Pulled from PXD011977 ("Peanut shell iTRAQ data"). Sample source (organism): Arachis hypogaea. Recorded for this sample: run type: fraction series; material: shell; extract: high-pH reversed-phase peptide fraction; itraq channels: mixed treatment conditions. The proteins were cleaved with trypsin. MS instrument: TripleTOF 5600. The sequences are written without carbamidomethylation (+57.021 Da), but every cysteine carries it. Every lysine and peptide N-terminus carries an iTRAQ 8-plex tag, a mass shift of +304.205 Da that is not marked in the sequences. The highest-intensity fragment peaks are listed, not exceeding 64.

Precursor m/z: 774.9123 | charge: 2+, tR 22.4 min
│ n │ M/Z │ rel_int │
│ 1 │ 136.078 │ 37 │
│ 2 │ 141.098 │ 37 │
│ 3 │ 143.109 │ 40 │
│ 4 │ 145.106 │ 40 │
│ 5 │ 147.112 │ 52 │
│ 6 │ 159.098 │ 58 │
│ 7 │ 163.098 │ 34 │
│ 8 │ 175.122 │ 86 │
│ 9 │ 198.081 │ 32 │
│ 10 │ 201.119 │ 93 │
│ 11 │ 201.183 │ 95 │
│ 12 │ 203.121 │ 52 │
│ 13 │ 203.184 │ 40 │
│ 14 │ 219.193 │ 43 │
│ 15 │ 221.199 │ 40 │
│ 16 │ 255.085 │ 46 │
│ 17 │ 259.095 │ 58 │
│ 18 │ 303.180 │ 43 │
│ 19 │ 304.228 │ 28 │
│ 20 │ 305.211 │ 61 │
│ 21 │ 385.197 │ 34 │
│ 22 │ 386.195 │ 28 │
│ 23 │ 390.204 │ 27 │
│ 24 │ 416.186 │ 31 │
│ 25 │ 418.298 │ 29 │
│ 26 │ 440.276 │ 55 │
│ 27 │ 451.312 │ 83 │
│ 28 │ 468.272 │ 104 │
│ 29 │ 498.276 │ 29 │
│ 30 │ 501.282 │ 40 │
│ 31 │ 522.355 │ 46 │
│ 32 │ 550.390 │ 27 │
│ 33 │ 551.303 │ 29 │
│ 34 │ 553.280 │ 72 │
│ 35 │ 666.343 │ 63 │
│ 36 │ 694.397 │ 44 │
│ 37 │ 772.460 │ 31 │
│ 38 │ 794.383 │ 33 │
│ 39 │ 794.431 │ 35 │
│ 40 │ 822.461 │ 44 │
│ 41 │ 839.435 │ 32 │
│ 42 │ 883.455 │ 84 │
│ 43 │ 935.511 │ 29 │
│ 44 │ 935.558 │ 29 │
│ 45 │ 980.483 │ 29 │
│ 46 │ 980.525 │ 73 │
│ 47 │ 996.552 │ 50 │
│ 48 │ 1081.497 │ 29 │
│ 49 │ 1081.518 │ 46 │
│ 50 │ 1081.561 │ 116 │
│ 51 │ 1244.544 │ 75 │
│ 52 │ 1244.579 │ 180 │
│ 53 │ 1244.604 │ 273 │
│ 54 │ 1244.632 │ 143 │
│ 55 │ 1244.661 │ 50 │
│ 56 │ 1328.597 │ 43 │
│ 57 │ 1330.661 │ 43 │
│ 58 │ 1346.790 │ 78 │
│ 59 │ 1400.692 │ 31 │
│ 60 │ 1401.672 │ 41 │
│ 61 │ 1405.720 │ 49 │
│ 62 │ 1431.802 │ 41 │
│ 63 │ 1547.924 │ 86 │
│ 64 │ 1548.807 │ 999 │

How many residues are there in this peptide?
The peptide has 9 residues.

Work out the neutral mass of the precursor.
Computed: 1547.810 Da. Method: (m/z − 1.00728) × 2.

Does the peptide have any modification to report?
The answer is no.

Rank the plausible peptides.
YTWQIYSQR
Certainty: 0.99

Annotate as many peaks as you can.
136.078 Imm-Y, 175.122 y1, 303.180 y2, 390.204 y3, 440.276 a1, 468.272 b1, 551.303 b2-H2O, 553.280 y4, 794.431 y6, 883.455 b4, 980.483 y7, 996.552 b5, 1081.561 y8

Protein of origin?
Sucrose synthase (Ahy_A01g001757, A0A445EPP4), residues 751 to 759; number of other genes with the same peptide: 1.

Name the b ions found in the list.
b1, b4 and b5.